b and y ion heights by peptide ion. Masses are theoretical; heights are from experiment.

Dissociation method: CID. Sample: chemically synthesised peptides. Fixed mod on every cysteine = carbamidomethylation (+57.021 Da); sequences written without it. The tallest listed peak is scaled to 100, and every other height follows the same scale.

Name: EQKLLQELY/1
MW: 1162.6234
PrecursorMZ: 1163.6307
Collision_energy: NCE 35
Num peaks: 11
386.20 2 b3
499.29 14 b4
552.27 3 y4
612.37 34 b5
665.35 3 y5
740.43 18 b6
778.43 6 y6
869.47 32 b7
906.53 34 y7
982.56 100 b8
1034.59 15 y8

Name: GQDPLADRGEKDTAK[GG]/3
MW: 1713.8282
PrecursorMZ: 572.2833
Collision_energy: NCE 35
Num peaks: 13
186.09 5 b2
261.16 4 y1
301.11 7 b3
433.24 1 y3
509.77 3 y8++
511.25 3 b5
548.27 7 y4
602.80 3 y10++
641.80 2 b12++
659.34 2 y11++
707.87 86 y12++
727.85 12 b14++
765.38 100 y13++

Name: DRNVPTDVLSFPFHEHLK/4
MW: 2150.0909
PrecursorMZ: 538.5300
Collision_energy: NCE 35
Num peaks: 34
243.13 1 b4++
260.20 1 y2
291.65 4 b5++
303.16 2 y7+++
332.18 4 y5++
342.18 10 b6++
386.18 6 b3
397.26 2 y3
399.69 10 b7++
418.89 23 y10+++
449.22 48 b8++
451.92 12 y11+++
454.24 14 y7++
485.25 52 b4
490.26 11 y12+++
505.77 64 b9++
526.30 6 y4
527.78 30 y8++
549.28 6 b10++
556.29 11 y14+++
571.29 85 y9++
627.84 100 y10++
631.31 1 b16+++
663.36 9 y5
669.00 10 b17+++
677.37 41 y11++
683.35 5 b6
734.88 22 y12++
785.41 5 y13++
798.37 5 b7
810.43 4 y6
833.93 6 y14++
897.44 4 b8
907.48 5 y7

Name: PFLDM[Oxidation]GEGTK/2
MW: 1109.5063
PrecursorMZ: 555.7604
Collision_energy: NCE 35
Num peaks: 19
245.13 35 b2
246.13 4 y5++
248.16 1 y2
305.18 12 y3
358.21 11 b3
433.70 2 y8++
434.22 2 y4
473.24 41 b4
491.25 10 y5
507.23 10 y9++
620.27 5 b5
638.28 48 y6
677.30 1 b6
753.31 45 y7
806.34 10 b7
863.36 1 b8
866.39 100 y8
964.41 3 b9
1013.46 23 y9

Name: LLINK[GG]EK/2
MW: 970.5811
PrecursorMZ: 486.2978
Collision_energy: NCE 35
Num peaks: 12
227.18 39 b2
276.16 4 y2
340.26 6 b3
373.21 17 y5++
429.76 24 y6++
454.30 3 b4
518.29 8 y3
632.34 41 y4
696.44 6 b5
745.42 100 y5
825.48 5 b6
858.50 4 y6

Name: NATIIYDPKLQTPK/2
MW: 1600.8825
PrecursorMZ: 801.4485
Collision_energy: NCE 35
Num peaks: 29
244.17 4 y2
287.14 5 b3
345.21 12 y3
400.22 14 b4
406.26 3 y7++
473.27 4 y4
513.30 14 b5
545.30 8 y9++
565.32 4 b10++
586.36 8 y5
601.84 12 y10++
629.35 5 b11++
658.38 38 y11++
676.37 9 b6
708.91 85 y12++
714.45 5 y6
728.40 9 b13++
744.43 15 y13++
791.39 22 b7
811.50 95 y7
888.45 1 b8
926.53 46 y8
1089.59 100 y9
1129.63 5 b10
1202.68 78 y10
1257.68 36 b11
1315.76 18 y11
1358.73 15 b12
1416.81 5 y12

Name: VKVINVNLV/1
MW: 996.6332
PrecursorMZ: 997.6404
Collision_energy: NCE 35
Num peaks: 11
327.24 7 b3
345.21 1 y3
440.32 5 b4
554.37 21 b5
558.32 4 y5
653.43 63 b6
671.41 5 y6
767.48 24 b7
770.48 2 y7
880.56 100 b8
898.57 11 y8

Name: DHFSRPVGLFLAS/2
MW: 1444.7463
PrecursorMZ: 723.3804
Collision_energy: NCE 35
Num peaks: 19
253.09 3 b2
400.16 3 b3
437.24 2 y4
505.26 5 b9++
578.80 32 b10++
635.34 61 b11++
643.29 7 b5
665.87 5 y12++
670.86 100 b12++
706.41 7 y7
803.47 4 y8
839.42 5 b7
896.44 1 b8
959.57 1 y9
1009.52 9 b9
1046.60 5 y10
1156.59 5 b10
1193.67 6 y11
1269.67 1 b11

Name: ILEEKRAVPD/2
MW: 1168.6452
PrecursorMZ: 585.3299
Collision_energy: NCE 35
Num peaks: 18
227.18 8 b2
231.10 60 y2
330.17 2 y3
356.22 2 b3
385.23 19 b6++
407.72 2 y7++
470.28 13 b8++
472.25 14 y8++
485.26 4 b4
518.81 10 b9++
528.79 20 y9++
557.30 8 y5
685.40 9 y6
769.46 2 b6
814.44 9 y7
840.49 3 b7
939.56 100 b8
943.48 16 y8

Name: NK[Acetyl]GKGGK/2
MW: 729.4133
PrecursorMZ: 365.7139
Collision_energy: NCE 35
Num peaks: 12
147.11 4 y1
204.13 3 y2
261.16 25 y3
285.16 67 b2
308.69 28 y6++
342.18 5 b3
389.25 3 y4
446.27 100 y5
470.27 3 b4
527.29 1 b5
584.32 5 b6
616.38 9 y6

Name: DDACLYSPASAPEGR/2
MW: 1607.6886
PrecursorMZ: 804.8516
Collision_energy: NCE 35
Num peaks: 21
232.14 3 y2
458.24 68 y4
462.13 6 b4
529.27 20 y5
575.21 18 b5
616.30 13 y6
654.31 9 y12++
687.34 2 y7
738.28 52 b6
747.34 4 y14++
784.39 80 y8
825.31 29 b7
871.43 100 y9
922.36 1 b8
993.40 7 b9
1034.49 53 y10
1080.43 16 b10
1147.57 13 y11
1151.47 49 b11
1307.60 1 y12
1377.56 2 b13